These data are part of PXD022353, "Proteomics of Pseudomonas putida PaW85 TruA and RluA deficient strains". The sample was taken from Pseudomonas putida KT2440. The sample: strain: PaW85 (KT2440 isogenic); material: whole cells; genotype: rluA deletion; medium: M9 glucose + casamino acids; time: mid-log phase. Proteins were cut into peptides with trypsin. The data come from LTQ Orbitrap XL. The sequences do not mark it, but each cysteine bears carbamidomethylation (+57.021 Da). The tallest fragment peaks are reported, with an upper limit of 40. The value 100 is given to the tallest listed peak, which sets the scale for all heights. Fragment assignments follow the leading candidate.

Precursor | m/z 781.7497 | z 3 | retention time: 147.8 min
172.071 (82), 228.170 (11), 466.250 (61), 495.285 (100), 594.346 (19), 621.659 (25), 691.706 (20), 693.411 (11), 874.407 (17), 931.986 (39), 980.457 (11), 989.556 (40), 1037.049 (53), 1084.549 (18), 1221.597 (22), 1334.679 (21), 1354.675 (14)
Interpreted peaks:
* 172.071 = b2
* 228.170 = internal VK
* 466.250 = y4
* 495.285 = y9++
* 594.346 = y5
* 691.706 = y18+++
* 693.411 = y6
* 931.986 = y16++
* 989.556 = y9
* 1037.049 = y18++
* 1354.675 = b12
Plausible peptides:
1. GNVPLPFHLTYDPAQVKPGHR 90%
Formula: C108H163N31O28 | Monoisotopic mass: 2342.2284 Da | Cleavages seen: 7 of 20 | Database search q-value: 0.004 | Source protein: Lipoprotein (PP_1519, Q88MQ1) | Protein positions: 71-91 | Species: Pseudomonas putida | Neutral mass: 2342.227 Da